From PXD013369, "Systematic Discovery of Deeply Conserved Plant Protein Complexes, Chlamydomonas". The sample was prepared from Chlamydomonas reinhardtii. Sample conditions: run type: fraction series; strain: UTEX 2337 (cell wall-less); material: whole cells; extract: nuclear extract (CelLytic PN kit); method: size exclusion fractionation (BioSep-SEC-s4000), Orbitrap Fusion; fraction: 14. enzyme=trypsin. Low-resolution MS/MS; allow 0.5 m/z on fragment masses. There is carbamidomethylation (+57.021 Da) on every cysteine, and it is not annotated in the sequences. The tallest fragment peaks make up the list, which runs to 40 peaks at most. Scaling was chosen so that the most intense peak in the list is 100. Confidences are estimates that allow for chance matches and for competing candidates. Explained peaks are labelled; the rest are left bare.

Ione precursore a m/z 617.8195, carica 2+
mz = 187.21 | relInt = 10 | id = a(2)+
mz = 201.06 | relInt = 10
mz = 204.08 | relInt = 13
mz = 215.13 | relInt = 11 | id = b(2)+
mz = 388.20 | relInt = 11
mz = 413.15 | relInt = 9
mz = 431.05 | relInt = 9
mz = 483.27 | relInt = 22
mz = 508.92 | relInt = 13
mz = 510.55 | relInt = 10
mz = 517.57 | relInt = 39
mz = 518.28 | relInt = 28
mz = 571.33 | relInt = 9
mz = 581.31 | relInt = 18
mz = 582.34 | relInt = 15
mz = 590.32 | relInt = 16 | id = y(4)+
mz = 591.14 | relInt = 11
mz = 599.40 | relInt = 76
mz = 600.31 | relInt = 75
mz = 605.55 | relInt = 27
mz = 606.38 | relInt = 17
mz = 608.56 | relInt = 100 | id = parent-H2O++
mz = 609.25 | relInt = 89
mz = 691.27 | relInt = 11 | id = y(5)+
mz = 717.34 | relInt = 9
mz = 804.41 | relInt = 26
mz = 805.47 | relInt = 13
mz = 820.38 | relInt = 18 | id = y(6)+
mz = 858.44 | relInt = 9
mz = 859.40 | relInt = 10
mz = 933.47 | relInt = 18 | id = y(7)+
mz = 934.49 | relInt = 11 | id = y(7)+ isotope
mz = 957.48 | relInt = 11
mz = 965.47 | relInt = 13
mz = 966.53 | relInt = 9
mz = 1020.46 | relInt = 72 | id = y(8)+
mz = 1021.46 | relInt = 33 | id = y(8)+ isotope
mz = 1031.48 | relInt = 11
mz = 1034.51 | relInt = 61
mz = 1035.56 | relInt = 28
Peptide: TISLETWEQK
Probability: 0.99
Also possible: none
Error: +0.3 ppm; Matched intensity: 30%; Backbone bonds with an ion: 5 of 9; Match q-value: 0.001; Organism: Chlamydomonas reinhardtii; Order not shown by the fragments: T1-I2, W7-K10